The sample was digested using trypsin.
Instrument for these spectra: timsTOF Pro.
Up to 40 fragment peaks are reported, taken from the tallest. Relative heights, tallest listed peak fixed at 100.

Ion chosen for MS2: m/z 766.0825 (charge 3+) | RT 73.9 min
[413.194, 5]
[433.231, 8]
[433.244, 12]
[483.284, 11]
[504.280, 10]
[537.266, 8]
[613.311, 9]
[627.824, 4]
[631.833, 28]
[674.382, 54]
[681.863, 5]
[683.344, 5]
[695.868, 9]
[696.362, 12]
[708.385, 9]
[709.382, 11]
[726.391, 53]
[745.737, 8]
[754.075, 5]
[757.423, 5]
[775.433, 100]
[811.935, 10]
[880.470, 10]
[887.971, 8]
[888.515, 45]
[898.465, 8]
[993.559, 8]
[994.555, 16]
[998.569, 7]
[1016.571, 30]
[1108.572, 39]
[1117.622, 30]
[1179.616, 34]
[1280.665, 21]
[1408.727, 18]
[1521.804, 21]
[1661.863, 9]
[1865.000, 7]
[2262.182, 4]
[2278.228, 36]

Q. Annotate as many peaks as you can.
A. 433.244 (y4); 504.280 (y5); 674.382 (y7); 775.433 (y8); 888.515 (y9); 1016.571 (y10); 1117.622 (y11); 413.194 (b4); 613.311 (b6); 726.391 (b7); 880.470 (b9); 993.559 (b10); 1108.572 (b11); 1179.616 (b12); 1280.665 (b13); 1408.727 (b14); 1521.804 (b15); 811.935 (b16 2+); 757.423 (y8-H2O); 998.569 (y10-H2O); 708.385 (b7-H2O); 631.833 (b13-H2O 2+); 695.868 (b14-H2O 2+); 696.362 (b14-NH3 2+); 1661.863 (b17-H2O); 887.971 (b18-H2O 2+)

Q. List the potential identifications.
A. FGAHVTLPGIDATQLTGLAGQTK
Probability: 99%

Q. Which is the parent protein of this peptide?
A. Protein translocase subunit SecY (secY, A0A1M7D911), residues 33 to 55.